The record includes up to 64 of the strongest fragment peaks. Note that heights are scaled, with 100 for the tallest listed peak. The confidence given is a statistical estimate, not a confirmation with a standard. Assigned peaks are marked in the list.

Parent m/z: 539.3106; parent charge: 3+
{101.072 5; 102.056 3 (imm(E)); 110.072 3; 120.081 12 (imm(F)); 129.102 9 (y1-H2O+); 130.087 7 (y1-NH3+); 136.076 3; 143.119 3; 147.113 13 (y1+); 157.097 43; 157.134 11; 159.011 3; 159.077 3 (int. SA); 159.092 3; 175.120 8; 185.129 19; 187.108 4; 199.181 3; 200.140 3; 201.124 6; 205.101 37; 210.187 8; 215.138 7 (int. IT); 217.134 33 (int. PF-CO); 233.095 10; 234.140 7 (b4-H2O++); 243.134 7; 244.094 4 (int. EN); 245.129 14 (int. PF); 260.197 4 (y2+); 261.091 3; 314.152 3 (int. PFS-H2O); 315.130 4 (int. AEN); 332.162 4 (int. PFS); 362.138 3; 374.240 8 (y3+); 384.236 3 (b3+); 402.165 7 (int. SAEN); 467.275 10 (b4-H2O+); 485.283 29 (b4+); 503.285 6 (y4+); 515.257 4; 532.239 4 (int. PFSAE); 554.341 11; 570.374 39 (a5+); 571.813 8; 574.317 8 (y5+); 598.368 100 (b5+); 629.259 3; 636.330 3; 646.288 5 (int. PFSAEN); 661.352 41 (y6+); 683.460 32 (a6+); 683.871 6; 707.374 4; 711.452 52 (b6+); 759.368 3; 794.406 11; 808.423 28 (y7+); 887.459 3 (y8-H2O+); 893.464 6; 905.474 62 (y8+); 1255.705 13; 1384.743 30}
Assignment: RNITILPFSAENIK
Conf.: 99%
Close rivals: none close
Modified residues: none; Molecular formula: C73H122N20O21; Theoretical neutral mass: 1614.9093 Da; Intensity explained: 66%; Backbone bonds with an ion: 11 of 13; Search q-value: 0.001; Source protein: UDP-N-acetylmuramate--L-alanine ligase (murC, P40778); Residues: 46-59

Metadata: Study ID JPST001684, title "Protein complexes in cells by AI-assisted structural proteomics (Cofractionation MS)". The sample was sourced from Bacillus subtilis subsp. subtilis str. 168. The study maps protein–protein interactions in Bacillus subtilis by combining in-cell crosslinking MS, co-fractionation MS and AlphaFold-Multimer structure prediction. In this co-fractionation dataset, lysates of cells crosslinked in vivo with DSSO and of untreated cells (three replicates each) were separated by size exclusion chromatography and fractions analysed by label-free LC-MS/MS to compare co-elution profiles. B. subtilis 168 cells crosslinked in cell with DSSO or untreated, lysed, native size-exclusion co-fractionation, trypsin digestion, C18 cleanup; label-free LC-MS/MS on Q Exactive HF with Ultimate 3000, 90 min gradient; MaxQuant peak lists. Experimental condition: strain: 168. Enzyme: trypsin.